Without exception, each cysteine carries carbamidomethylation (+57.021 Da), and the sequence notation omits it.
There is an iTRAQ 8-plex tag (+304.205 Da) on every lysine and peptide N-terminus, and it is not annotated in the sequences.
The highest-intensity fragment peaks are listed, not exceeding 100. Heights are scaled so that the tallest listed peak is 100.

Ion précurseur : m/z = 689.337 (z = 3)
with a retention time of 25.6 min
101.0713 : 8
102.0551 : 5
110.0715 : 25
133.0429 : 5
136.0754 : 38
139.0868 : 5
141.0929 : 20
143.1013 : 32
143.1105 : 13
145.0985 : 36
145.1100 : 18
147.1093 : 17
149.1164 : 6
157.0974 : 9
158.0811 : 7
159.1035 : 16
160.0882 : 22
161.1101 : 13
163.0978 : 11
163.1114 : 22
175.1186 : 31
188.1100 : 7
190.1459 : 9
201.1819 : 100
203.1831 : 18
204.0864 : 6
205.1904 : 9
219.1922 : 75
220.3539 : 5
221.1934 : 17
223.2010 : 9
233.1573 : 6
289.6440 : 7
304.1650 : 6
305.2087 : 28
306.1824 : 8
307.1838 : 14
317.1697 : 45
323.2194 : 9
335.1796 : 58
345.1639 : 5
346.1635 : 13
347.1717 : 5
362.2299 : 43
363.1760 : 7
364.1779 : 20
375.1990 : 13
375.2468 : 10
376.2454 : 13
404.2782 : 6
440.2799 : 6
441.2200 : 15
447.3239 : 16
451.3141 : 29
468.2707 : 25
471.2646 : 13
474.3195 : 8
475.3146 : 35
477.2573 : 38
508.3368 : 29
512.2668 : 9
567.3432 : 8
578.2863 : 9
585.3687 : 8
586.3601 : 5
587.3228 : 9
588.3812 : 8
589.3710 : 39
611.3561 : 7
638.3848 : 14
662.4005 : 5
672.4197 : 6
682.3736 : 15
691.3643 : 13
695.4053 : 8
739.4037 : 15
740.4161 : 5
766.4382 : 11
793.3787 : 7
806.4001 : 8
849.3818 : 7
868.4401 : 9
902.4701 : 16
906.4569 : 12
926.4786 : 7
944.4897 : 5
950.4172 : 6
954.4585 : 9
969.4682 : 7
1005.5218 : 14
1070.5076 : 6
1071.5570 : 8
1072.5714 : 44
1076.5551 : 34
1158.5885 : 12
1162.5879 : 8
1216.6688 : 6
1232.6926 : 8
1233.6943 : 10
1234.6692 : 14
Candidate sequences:
* YVN[Deamidated]GEQTYDLHHER (99%)
Modifications: deamidation on N3; Calculated monoisotopic mass: 2064.9808 Da; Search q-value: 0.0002; Protein: EGF-like domain-containing protein (C7M84_016832, A0A3R7QEV9); Position in protein: 1136-1149; Organism: Penaeus vannamei; Measured neutral mass: 2064.989 Da; Stretches of unproven order: none
Fragment ions:
101.0713	Q immonium
102.0551	E immonium
110.0715	H immonium
136.0754	Y immonium
175.1186	y1
289.6440	y4^2
304.1650	y2
440.2799	a1
441.2200	y3
468.2707	b1
567.3432	b2
578.2863	y4
682.3736	b3
691.3643	y5
739.4037	b4
806.4001	y6
868.4401	b5
969.4682	y7
1070.5076	y8

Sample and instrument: The sample material stems from Penaeus vannamei. Sample conditions: material: hepatopancreas; treatment: white spot syndrome virus infection; time: 12 h post infection. Enzyme: trypsin. Instrument: Q Exactive HF.